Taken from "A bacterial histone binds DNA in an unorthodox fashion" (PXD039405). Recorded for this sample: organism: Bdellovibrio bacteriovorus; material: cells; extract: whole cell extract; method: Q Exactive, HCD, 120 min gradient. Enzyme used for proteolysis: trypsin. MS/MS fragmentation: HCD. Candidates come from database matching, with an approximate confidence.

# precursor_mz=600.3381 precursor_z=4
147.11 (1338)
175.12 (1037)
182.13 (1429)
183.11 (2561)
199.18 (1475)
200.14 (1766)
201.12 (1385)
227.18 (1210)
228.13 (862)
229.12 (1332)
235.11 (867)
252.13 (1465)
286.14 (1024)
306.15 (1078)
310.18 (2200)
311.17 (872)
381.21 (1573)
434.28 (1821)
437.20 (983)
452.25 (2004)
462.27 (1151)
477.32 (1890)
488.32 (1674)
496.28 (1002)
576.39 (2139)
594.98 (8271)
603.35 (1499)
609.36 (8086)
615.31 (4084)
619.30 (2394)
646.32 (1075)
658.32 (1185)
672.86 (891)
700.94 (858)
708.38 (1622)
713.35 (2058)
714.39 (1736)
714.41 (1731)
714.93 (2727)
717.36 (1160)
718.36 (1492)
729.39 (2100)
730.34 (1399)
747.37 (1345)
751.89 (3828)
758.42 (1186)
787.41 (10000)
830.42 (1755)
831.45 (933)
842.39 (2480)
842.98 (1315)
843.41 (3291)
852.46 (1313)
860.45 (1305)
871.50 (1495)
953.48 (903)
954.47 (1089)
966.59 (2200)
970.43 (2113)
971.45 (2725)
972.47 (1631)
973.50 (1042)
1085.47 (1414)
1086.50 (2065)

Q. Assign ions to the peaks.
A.
y(1) +K 147.11
y(2) +Y 310.18
y(3) +A 381.21
y(4) +A 452.25
y(5) +Y 615.31
b(2) +LI 227.18
b(4) +LH 477.32
b(5) +V 576.39
b(9) 966.59
b(12)^2 +PPG 609.36
b(16)^2 842.98
y(8)-H2O 953.48
a(2) 199.18
int(PPG) 252.13
int(YAA) 306.15
int(PPGPI) 462.27

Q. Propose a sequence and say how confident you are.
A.
1. LILHVGPVHPPGPIQEVYAAYK | 0.99
Another precursor seems to contribute: LDGAEYLMMR, 2+, precursor 599.78. Ions: y(1) 175.12, b(2) 229.12, b(3) 286.14, y(3) 437.20, y(5) 713.35, y(6) 842.39